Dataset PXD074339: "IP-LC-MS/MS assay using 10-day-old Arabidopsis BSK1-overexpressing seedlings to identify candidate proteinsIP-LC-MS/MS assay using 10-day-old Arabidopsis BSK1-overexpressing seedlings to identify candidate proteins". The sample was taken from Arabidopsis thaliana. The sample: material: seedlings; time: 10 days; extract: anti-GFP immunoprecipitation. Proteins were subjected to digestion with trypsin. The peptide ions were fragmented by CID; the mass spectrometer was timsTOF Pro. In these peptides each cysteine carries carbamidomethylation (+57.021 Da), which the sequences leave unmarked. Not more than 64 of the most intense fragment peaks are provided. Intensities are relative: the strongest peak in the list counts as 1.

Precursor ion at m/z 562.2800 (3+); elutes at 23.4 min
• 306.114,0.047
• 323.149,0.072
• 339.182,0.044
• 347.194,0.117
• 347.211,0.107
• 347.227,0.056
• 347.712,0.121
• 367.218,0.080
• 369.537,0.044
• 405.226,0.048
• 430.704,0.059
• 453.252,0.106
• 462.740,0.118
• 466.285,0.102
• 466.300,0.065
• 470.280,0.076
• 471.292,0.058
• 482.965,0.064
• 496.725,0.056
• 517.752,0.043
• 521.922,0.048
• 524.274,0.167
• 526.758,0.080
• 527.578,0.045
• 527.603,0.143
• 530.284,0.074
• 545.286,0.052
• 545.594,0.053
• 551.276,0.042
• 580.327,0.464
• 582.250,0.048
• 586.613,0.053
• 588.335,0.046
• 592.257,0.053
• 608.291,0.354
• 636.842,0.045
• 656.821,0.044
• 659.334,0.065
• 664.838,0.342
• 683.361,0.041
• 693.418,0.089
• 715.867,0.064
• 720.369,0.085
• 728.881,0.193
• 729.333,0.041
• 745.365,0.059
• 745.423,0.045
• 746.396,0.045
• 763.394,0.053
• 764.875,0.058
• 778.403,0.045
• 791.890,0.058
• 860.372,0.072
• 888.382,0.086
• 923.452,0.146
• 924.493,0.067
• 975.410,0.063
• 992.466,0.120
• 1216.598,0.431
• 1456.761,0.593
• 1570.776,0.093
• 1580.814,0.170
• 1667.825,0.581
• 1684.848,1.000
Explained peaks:
ion	m/z
b3-18	339.182
y5^2+	347.211
b7-17^2+	430.704
b4-17	453.252
y3	466.285
b4	470.280
b8^2+	496.725
y8-18^2+	517.752
y12^3+	524.274
y8^2+	526.758
y4	580.327
y9^2+	608.291
y10^2+	664.838
y5	693.418
y11-17^2+	720.369
y11^2+	728.881
b6-17	745.365
b7-17	860.372
y7	923.452
b8-17	975.410
y11	1456.761
y12	1570.776
precursor	1684.848
Candidates, best first:
1. NNKLYEDDINKYR (confident, 99%)
Formula: C73H113N21O25
Calculated mass: 1683.8216 Da
Mass error: -2.1 ppm
Share of listed intensity explained: 55%
Bond coverage: 9 of 12
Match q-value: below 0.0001
Precursor neutral mass: 1683.818 Da
Order not fixed by the main ion series: K11-R13